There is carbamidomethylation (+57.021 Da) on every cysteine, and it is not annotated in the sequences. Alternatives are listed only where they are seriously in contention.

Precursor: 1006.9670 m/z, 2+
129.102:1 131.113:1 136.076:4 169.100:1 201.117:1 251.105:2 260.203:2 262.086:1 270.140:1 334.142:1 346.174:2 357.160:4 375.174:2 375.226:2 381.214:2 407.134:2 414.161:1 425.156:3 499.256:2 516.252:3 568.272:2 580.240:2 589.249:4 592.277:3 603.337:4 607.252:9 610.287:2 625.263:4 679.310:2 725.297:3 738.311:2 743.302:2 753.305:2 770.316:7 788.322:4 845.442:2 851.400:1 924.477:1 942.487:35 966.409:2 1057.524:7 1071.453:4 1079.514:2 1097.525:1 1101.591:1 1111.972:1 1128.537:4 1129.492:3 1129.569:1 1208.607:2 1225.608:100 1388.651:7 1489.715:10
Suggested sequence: YSLCTYPADPNQDIDLK (99%)
Modifications: only the fixed ones
Formula: C88H133N21O31S
Theoretical neutral mass: 2011.9197 Da
Bond coverage: 10 of 16
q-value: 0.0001
Organism: Actinidia chinensis
Neutral mass: 2011.919 Da
Annotated peaks: 129.102 [y1-H2O]; 136.076 [immonium Y]; 251.105 [b2]; 262.086 [int(CT)]; 346.174 [b3-H2O]; 375.226 [y3]; 568.272 [int(PNQDI)]; 603.337 [y5]; 607.252 [b5-H2O]; 625.263 [b5]; 770.316 [b6-H2O]; 788.322 [b6]; 845.442 [y7]; 924.477 [y8-H2O]; 942.487 [y8]; 1057.524 [y9]; 1071.453 [b9]; 1128.537 [y10]; 1225.608 [y11]; 1388.651 [y12]; 1489.715 [y13]

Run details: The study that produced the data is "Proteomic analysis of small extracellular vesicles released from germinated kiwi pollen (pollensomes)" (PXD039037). The sample material stems from Actinidia chinensis. Experimental condition: material: extracellular vesicles from pollen; treatment: germinated pollen; medium: germination medium (10% sucrose, boric acid, calcium nitrate). Cleaved with trypsin. Data acquired on TripleTOF 6600.